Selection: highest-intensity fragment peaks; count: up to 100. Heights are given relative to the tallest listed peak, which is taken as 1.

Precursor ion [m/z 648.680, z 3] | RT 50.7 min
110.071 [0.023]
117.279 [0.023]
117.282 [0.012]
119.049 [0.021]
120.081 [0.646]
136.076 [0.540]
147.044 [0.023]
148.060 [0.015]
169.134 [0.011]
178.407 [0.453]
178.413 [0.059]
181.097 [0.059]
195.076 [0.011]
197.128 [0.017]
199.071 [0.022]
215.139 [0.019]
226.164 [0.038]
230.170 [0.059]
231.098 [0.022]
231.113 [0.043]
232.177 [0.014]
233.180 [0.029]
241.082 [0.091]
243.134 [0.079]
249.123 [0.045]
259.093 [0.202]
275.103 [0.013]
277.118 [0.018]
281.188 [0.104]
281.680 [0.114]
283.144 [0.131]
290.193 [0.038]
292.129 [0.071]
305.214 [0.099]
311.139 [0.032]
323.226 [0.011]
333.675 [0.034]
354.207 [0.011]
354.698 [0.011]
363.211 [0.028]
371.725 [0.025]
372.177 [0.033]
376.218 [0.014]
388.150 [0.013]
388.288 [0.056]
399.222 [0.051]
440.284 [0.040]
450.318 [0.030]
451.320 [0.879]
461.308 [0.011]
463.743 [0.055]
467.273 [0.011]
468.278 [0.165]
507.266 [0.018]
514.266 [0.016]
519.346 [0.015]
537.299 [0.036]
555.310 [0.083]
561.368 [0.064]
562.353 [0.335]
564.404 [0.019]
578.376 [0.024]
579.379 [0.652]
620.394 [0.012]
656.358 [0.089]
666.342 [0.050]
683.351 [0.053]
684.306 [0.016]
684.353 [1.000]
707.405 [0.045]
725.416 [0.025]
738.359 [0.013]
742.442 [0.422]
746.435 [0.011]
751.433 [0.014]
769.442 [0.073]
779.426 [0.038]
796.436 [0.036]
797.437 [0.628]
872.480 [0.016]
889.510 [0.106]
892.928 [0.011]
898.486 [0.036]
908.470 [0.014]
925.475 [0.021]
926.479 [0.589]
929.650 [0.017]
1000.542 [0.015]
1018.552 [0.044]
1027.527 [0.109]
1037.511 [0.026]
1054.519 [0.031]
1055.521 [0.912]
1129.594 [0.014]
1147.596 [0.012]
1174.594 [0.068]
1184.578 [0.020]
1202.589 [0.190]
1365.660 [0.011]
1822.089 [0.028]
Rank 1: (+304.21)-YSEIEEFYQK(+304.21) [very strong]
Mods: a TMTpro tag on the N-terminus and a TMTpro tag on K10
Chemical formula: C78[13C]14H136N14[15N]4O27
Backbone bonds with an ion: 9 of 9
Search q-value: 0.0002
Measured neutral mass: 1943.018 Da
Peak annotations: 120.081 [immonium F]; 136.076 [immonium Y]; 215.139 [int. EI-CO]; 226.164 [y1++]; 231.098 [int. EE-CO]; 241.082 [int. EE-H2O]; 243.134 [int. EI]; 249.123 [int. EF-CO]; 259.093 [int. EE]; 277.118 [int. EF]; 281.680 [y2-NH3++]; 283.144 [int. FY-CO]; 290.193 [y2++]; 292.129 [int. YQ]; 305.214 [intact tag]; 311.139 [int. FY]; 363.211 [y3-NH3++]; 371.725 [y3++]; 372.177 [int. EIE]; 440.284 [a1]; 451.320 [y1]; 468.278 [b1]; 537.299 [b2-H2O]; 555.310 [b2]; 561.368 [y2-H2O]; 562.353 [y2-NH3]; 579.379 [y2]; 656.358 [a3]; 666.342 [b3-H2O]; 684.353 [b3]; 725.416 [y3-NH3]; 742.442 [y3]; 769.442 [a4]; 779.426 [b4-H2O]; 797.437 [b4]; 872.480 [y4-NH3]; 889.510 [y4]; 898.486 [a5]; 908.470 [b5-H2O]; 926.479 [b5]; 1000.542 [y5-H2O]; 1018.552 [y5]; 1027.527 [a6]; 1037.511 [b6-H2O]; 1055.521 [b6]; 1129.594 [y6-H2O]; 1147.596 [y6]; 1174.594 [a7]; 1184.578 [b7-H2O]; 1202.589 [b7]; 1365.660 [b8]

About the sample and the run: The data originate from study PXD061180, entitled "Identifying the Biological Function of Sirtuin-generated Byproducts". The sample was obtained from Homo sapiens. The sample: strain: HCT116; material: cell lysate; extract: soluble fraction after 48-58 °C heat gradient; multiplexed treatments: water control, O-acetyl-ADP-ribose, ADP-ribose, nicotinamide, NAD, AMP (1 mM each). The peptides come from proteins digested with trypsin. Note that the data were acquired on Orbitrap Fusion Lumos with HCD fragmentation.